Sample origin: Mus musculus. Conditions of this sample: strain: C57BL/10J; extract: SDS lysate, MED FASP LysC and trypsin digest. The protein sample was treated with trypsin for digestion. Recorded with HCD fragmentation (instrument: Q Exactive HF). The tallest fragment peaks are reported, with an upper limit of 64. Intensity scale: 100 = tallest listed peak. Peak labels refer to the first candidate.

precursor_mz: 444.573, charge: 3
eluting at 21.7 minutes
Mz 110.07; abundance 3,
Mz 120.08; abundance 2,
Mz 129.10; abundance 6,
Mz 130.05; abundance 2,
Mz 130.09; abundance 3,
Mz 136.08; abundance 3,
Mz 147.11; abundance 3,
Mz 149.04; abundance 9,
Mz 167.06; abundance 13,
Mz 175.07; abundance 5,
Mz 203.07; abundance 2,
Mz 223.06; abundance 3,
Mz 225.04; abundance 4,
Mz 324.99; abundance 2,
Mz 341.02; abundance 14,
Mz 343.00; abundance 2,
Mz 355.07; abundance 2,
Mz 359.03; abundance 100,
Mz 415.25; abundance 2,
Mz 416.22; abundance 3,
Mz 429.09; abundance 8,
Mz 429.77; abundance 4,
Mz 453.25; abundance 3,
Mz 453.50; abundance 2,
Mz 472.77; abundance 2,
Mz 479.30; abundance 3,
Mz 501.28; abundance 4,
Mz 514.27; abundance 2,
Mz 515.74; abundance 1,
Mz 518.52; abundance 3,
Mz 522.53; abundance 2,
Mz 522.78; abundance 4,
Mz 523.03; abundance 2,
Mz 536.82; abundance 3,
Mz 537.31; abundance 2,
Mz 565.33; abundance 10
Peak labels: 129.10: y1-18; 130.09: y1-17; 147.11: y1; 175.07: a2; 203.07: b2; 429.77: y8^2+; 479.30: y9^2+; 536.82: y10^2+; 565.33: y11^2+
Possible identities:
* DSGDVAALRGSRK (fairly confident)
Calculated monoisotopic mass: 1330.6953 Da | Bonds covered: 5 of 12 | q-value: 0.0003 | Protein match: Signal transducer and activator of transcription 3 (Stat3, P42227) | Position in protein: 371-383 | Taxon: Mus musculus | Neutral mass: 1330.697 Da